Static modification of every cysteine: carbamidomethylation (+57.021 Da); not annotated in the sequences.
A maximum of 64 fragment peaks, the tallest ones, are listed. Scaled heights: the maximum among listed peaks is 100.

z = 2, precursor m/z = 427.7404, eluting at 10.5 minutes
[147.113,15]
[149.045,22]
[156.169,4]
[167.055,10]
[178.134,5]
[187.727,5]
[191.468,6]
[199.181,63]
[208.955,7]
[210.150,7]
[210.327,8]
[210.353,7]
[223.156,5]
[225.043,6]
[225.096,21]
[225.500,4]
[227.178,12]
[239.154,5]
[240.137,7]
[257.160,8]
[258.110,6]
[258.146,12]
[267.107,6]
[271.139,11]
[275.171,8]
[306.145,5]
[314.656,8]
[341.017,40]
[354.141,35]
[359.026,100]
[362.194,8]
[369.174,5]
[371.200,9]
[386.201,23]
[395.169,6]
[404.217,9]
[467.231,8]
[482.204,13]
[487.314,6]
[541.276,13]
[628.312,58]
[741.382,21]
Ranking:
#1 LLSHEQK | confident
Modifications: none
Chemical formula: C37H63N11O12
Calculated mass: 853.4658 Da
Precursor mass error: +0.6 ppm
Matched intensity: 53%
Bond coverage: 6 of 6
Observed mass: 853.466 Da
Order not fixed by the main ion series: none
Ions assigned: y1 = 147.113; y2 = 275.171; y3 = 404.217; y4 = 541.276; y4^2 = 271.139; y5 = 628.312; y5^2 = 314.656; y6 = 741.382; y6^2 = 371.200; b2 = 227.178; y2-H2O = 257.160; y2-NH3 = 258.146; y3-H2O = 386.201; y5-NH3^2 = 306.145; y6-H2O^2 = 362.194; a2 = 199.181; internal EQ = 258.110; internal HE = 267.107; internal SHE = 354.141; internal HEQ = 395.169

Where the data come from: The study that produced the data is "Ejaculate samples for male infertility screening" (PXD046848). Material from Homo sapiens was analysed. The study compares the proteome of whole ejaculate with the proteomes of seminal plasma and spermatozoa separated from the same ejaculate. The aim is to judge whether ejaculate can serve as a simple specimen for protein markers of male fertility. Semen came from three healthy normozoospermic fertile donors; each fraction was measured by label-free shotgun proteomics with technical replicate injections. Recorded for this sample: material: seminal plasma; clinical group: healthy normozoospermic fertile. Cleaved with trypsin. Measured on Q Exactive HF.